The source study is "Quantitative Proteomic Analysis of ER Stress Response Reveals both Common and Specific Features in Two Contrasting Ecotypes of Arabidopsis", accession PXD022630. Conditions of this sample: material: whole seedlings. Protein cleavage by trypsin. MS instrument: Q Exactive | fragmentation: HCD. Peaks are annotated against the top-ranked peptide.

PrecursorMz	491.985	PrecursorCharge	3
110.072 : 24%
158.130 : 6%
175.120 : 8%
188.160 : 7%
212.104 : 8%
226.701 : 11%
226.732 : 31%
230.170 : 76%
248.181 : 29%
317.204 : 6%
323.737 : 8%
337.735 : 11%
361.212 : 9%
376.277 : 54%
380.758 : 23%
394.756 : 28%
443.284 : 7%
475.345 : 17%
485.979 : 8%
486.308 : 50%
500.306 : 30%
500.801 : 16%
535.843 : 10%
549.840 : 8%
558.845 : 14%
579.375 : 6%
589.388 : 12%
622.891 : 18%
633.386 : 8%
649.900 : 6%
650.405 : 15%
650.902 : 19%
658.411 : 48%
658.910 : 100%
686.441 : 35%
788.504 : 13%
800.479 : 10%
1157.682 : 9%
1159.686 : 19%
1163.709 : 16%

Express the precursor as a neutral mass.
1472.933 Da, obtained as 3 × (m/z − 1.00728).

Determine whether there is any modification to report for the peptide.
Yes, the peptide bears a TMT 6/10/11-plex tag on the N-terminus, a TMT 6/10/11-plex tag on K2 and a TMT 6/10/11-plex tag on K7.

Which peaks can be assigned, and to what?
y1 = 376.277 | y2 = 475.345 | y3 = 589.388 | y4 = 686.441 | y5 = 800.479 | y6^2 = 579.375 | b1 = 317.204 | b2^2 = 337.735 | b3 = 788.504 | b3^2 = 394.756 | b4^2 = 443.284 | b5^2 = 500.306 | b6^2 = 549.840 | precursor-H2O^3 = 485.979 | precursor-NH3^3 = 486.308 | whole tag = 230.170 | b5^2 M+1 = 500.801

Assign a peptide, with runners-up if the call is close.
(tmt)-SK(tmt)NPNVK(tmt) [0.90]

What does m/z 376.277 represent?
The peak at m/z 376.277 is assigned to y1, which represents the last residue (K), charge 1+.

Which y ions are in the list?
y1, y2, y3, y4, y5 and y6.